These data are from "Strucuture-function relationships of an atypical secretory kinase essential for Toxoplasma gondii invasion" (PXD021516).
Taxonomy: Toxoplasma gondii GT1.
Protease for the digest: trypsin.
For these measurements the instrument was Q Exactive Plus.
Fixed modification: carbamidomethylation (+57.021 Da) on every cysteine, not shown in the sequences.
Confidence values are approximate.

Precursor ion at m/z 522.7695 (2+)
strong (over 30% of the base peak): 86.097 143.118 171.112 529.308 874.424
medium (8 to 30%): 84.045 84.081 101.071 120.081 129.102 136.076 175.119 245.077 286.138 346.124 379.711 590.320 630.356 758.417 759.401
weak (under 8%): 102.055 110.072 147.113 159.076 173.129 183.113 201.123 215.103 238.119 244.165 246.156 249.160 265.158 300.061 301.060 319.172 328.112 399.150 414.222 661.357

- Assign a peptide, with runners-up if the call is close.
  1) AVDETPLSGR (prob. 0.99)

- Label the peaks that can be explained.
  175.119 [y1]; 319.172 [y3]; 529.308 [y5]; 265.158 [y5^2]; 630.356 [y6]; 759.401 [y7]; 874.424 [y8]; 171.112 [b2]; 286.138 [b3]; 143.118 [a2]; 173.129 [internal LS-28]; 183.113 [internal LS-18]; 201.123 [internal LS]; 215.103 [internal VD]; 245.077 [internal DE]; 328.112 [internal DET-18]; 346.124 [internal DET]; 84.045 [Imm-E-18]; 86.097 [Imm-L/I]; 102.055 [Imm-E]

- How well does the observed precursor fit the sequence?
  The computed m/z is 522.7696; the error is therefore -0.3 ppm.

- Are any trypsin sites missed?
  None present.

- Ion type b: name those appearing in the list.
  b2 and b3.